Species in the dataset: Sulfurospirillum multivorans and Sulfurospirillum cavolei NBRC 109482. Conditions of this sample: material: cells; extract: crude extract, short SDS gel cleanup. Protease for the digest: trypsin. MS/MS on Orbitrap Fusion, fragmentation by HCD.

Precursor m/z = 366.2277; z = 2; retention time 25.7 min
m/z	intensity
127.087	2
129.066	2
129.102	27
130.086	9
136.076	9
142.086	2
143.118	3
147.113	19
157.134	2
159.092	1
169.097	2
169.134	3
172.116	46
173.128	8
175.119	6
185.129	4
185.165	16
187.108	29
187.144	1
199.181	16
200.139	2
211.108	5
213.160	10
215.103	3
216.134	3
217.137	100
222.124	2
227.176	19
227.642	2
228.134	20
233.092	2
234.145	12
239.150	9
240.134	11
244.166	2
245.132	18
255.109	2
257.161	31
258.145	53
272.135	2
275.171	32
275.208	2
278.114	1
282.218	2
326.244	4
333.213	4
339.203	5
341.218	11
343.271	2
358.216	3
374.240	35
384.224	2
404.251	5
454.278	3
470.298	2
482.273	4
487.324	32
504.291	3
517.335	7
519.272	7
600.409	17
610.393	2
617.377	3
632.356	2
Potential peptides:
- MIAVAVK (75%)
Observed mass: 730.441 Da
Peaks accounted for:
y1-H2O: 129.102
y1-NH3: 130.086
y1: 147.113
a2: 217.137
y5^2: 244.166
b2: 245.132
internal AVAV: 341.218
y5-NH3: 470.298
y5: 487.324
y6: 600.409